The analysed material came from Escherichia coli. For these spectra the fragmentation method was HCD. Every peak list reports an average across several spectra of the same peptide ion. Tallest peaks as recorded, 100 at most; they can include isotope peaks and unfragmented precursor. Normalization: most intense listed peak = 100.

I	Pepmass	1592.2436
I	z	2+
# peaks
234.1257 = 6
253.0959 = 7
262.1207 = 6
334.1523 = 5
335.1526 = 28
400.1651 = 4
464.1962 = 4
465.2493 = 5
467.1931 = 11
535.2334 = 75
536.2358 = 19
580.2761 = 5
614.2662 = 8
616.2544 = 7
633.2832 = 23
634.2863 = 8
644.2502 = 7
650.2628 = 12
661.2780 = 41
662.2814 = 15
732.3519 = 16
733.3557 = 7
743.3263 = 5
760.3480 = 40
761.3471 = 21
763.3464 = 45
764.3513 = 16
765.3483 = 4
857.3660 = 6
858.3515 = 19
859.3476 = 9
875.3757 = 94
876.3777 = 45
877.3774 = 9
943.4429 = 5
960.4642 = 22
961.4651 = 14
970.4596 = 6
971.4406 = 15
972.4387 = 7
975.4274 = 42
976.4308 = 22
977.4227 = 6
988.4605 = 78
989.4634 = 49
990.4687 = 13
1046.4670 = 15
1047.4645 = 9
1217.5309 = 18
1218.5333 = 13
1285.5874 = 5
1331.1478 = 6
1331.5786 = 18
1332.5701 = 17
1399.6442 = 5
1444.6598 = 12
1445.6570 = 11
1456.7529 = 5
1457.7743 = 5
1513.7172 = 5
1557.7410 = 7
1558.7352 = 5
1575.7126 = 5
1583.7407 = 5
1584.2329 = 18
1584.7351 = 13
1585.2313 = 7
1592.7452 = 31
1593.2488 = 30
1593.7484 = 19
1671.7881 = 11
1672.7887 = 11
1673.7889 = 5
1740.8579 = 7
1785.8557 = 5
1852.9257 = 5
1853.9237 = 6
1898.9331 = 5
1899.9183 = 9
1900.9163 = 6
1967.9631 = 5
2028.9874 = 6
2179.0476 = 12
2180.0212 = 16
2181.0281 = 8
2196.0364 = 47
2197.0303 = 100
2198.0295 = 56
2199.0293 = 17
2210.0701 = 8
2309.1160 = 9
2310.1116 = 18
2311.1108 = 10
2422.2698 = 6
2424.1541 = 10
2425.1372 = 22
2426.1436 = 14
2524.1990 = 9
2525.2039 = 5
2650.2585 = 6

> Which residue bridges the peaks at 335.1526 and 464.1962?
The observed gap, 129.0436, agrees with the residue mass of glutamate (E), 129.0426.

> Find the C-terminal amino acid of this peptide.
Arginine (R).

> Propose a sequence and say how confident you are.
NFFDHVDIPAENINLLNGNAPDIDAEC(+57.02)R
Probability: 99%
Next best: none

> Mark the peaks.
a2 at 234.1257, int. DH at 253.0959, b2 at 262.1207, y2 at 335.1526, int. FDH at 400.1651, y3 at 464.1962, int. HVDI at 465.2493, int. DHVD at 467.1931, y4 at 535.2334, y4 iso1 at 536.2358, a5 at 633.2832, a5 iso1 at 634.2863, b5-NH3 at 644.2502, y5 at 650.2628, b5 at 661.2780, b5 iso1 at 662.2814, a6 at 732.3519, a6 iso1 at 733.3557, b6-NH3 at 743.3263, b6 at 760.3480, b6 iso1 at 761.3471, y6 at 763.3464, y6 iso1 at 764.3513, y6 iso2 at 765.3483, b7-H2O at 857.3660, b7-NH3 at 858.3515, b7-NH3 iso1 at 859.3476, b7 at 875.3757, b7 iso1 at 876.3777, b7 iso2 at 877.3774, a8 at 960.4642, a8 iso1 at 961.4651, b8-H2O at 970.4596, b8-NH3 at 971.4406, b8-NH3 iso1 at 972.4387, y8 at 975.4274, y8 iso1 at 976.4308, y8 iso2 at 977.4227, b8 at 988.4605, b8 iso1 at 989.4634, b8 iso2 at 990.4687, y9 at 1046.4670, y9 iso1 at 1047.4645, y11 at 1217.5309, y11 iso1 at 1218.5333, b11 at 1285.5874, y12 at 1331.5786, y12 iso1 at 1332.5701, b12 at 1399.6442, y13 at 1444.6598, y13 iso1 at 1445.6570, y14 at 1557.7410, y14 iso1 at 1558.7352, prec-NH3^2+ at 1583.7407, prec-NH3^2+ iso1 at 1584.2329, prec-NH3^2+ iso2 at 1584.7351, prec-NH3^2+ iso3 at 1585.2313, y15 at 1671.7881, y15 iso1 at 1672.7887, y15 iso2 at 1673.7889, b16 at 1852.9257, b16 iso1 at 1853.9237, y17 at 1898.9331, y17 iso1 at 1899.9183, y17 iso2 at 1900.9163, y20-NH3 at 2179.0476, y20-NH3 iso1 at 2180.0212, y20-NH3 iso2 at 2181.0281, y20 at 2196.0364, y20 iso1 at 2197.0303, y20 iso2 at 2198.0295, y20 iso3 at 2199.0293, y21 at 2309.1160, y21 iso1 at 2310.1116, y21 iso2 at 2311.1108, y22 at 2424.1541, y22 iso1 at 2425.1372, y22 iso2 at 2426.1436

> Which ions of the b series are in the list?
b2, b5, b6, b7, b8, b11, b12 and b16.